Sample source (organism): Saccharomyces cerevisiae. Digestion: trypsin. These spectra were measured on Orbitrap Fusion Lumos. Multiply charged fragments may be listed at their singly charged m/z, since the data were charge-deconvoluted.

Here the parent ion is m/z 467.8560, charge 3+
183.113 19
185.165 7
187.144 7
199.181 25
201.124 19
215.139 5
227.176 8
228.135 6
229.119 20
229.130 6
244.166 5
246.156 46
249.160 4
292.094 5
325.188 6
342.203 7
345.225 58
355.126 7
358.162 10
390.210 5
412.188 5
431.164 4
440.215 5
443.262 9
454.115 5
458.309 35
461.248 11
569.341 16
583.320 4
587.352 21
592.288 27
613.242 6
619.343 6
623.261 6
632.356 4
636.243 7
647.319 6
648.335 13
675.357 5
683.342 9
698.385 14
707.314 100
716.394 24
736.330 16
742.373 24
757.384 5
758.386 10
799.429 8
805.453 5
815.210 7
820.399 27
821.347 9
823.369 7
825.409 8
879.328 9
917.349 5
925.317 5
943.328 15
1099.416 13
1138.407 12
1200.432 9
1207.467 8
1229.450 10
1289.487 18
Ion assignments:
246.16 y2 +AR
345.23 y3 +V
458.31 y4 +L
587.35 y5 +E
716.39 y6 +E
229.12 b2 +LD
815.21 b6
229.13 y2-NH3
569.34 y5-H2O
698.39 y6-H2O
799.43 y7-CH4SO
201.12 a2
342.20 internal ELV
Proposed peptides:
1. LDEQM(+15.99)EELVAR with an iron(III) ion in place of three protons (+52.911 Da); the site is not settled: fairly high, 90%
Protein match: Acetyl-CoA carboxylase (ACC1, Q00955)
Position in protein: 858-868
Protein's organism: Saccharomyces cerevisiae